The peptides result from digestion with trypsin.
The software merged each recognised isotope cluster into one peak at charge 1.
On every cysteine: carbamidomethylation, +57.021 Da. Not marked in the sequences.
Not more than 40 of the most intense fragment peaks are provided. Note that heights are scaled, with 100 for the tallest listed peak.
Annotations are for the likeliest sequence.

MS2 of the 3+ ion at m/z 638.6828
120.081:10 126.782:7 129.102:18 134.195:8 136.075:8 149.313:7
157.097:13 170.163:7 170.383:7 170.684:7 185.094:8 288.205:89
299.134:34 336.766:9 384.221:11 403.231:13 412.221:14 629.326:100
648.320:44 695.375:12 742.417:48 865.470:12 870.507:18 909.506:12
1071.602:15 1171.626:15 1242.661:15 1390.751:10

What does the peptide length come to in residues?
A total of 17 residues.

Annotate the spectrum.
120.081 → imm(F)
157.097 → a2
185.094 → b2
288.205 → y2
299.134 → b3
403.231 → y3
412.221 → b4
629.326 → y5
695.375 → y12(2+)
742.417 → y6
865.470 → y15(2+)
870.507 → y7
1171.626 → y10
1242.661 → y11

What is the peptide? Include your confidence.
PSNILFATAEKLPEDIR (99%)

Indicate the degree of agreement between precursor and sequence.
Theoretical m/z = 638.6826, thus error = +0.4 ppm.

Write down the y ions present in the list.
y2, y3, y5, y6, y7, y10, y11, y12 and y15.

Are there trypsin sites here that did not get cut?
The chain stayed uncut after K11, which makes 1.